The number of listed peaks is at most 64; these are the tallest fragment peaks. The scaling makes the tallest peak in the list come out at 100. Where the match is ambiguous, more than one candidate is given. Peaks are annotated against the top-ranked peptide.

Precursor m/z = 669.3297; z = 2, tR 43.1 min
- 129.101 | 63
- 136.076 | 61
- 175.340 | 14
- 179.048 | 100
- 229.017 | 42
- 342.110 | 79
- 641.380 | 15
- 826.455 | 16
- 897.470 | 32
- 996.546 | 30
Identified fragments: [(136.076, "imm Y"), (179.048, "y1"), (342.110, "y2"), (826.455, "b8"), (897.470, "b9"), (996.546, "b10")]
Shortlist:
1. KLVNANGEAVYC(cam)	0.90
PTMs: carbamidomethylation on C12
Chemical formula: C57H92N16O19S
Theoretical neutral mass: 1336.6445 Da
Precursor mass error: +0.2 ppm
Matched intensity: 70%
Cleavages seen: 4 of 11
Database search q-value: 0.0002
Observed mass: 1336.645 Da
Stretches of unproven order: K1-E8

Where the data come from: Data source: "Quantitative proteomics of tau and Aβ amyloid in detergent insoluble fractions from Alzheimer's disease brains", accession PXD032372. The specimen is from Homo sapiens. Conditions of this sample: material: frontal cortex; clinical group: Alzheimer's disease. Proteolytic enzyme: Lys-N. Which instrument and fragmentation? Orbitrap Eclipse and HCD.